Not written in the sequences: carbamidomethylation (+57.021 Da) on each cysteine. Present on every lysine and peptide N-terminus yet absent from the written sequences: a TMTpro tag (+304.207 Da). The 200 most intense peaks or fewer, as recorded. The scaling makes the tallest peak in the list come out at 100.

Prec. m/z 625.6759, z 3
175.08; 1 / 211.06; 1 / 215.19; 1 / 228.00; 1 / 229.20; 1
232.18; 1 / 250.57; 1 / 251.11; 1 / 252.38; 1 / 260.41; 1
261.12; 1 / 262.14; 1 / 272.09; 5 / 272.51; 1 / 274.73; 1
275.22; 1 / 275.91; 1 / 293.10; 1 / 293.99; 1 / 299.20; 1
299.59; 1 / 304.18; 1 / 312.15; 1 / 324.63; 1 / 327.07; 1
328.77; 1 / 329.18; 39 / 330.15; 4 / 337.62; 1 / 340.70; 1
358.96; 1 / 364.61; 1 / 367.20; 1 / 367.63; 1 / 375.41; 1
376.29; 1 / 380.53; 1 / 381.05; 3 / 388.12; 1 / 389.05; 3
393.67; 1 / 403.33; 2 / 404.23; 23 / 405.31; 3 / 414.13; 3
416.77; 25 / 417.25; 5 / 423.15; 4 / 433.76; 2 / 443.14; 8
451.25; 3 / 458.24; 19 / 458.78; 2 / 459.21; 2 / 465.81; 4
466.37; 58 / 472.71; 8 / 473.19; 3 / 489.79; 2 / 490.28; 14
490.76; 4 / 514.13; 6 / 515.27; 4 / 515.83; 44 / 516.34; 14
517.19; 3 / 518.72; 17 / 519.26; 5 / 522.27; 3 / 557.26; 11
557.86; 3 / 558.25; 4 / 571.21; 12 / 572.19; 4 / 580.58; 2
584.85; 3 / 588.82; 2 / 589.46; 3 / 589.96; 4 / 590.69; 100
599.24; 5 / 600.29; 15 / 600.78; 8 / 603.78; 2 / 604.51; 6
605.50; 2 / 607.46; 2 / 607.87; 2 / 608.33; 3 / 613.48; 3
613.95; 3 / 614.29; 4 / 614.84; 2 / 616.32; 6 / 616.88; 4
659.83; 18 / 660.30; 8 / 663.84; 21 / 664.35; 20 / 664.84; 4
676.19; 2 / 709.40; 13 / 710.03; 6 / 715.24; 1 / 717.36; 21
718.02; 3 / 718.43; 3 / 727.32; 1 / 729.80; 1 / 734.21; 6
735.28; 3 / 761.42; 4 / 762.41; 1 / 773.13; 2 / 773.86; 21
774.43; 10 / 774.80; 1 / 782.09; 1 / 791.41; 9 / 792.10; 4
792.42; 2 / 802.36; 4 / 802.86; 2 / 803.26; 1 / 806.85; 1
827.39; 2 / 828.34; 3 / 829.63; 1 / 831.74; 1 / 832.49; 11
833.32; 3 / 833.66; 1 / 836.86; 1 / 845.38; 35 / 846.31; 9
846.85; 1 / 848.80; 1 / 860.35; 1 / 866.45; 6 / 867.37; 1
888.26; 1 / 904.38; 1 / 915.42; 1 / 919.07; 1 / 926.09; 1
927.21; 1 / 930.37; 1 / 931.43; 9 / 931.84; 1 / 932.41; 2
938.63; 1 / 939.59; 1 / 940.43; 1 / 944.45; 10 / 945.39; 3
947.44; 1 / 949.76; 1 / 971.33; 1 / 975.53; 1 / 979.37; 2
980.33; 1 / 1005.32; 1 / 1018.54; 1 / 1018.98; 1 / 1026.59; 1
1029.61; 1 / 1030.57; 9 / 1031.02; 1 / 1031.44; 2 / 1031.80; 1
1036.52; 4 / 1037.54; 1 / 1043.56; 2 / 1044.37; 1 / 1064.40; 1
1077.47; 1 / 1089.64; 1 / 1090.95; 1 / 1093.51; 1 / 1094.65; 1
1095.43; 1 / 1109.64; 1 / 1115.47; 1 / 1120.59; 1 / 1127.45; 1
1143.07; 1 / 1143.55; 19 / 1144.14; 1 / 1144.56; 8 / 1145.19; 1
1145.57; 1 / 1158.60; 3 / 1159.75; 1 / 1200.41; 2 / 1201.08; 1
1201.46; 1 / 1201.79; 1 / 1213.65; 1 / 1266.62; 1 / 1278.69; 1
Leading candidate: VPPYAVVQCVEGPR
P(correct): 99%
Mods: only the fixed ones
Elemental formula: C78[13C]7H136N20[15N]2O23S
Bond coverage: 10 of 13
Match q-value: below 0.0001
Observed mass: 1874.006 Da
Peak assignments: {"272.09": "y2+", "329.18": "y3+", "404.23": "b1+", "405.31": "b1+ M+1", "416.77": "b5++", "423.15": "y7++", "458.24": "y4+", "466.37": "b6++", "472.71": "y8++", "515.83": "b7++", "522.27": "y9++", "557.26": "y5+", "557.86": "y10++", "659.83": "b9++", "709.40": "b10++", "717.36": "y6+", "761.42": "b4+", "762.41": "b4+ M+1", "773.86": "b11++", "827.39": "y7-H2O+", "832.49": "b5+", "833.32": "b5+ M+1", "845.38": "y7+", "846.31": "y7+ M+1", "931.43": "b6+", "944.45": "y8+", "945.39": "y8+ M+1", "1030.57": "b7+", "1043.56": "y9+", "1044.37": "y9+ M+1", "1158.60": "b8+", "1159.75": "b8+ M+1"}

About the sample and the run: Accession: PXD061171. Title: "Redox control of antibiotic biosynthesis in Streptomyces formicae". The biological material was derived from Streptomyces formicae. Experimental condition: material: whole-cell biomass; medium: SFM agar; time: 5 days growth. The digestion used trypsin. Note that the data were acquired on Orbitrap Eclipse with CID fragmentation. Fragment m/z values are accurate only to about 0.5.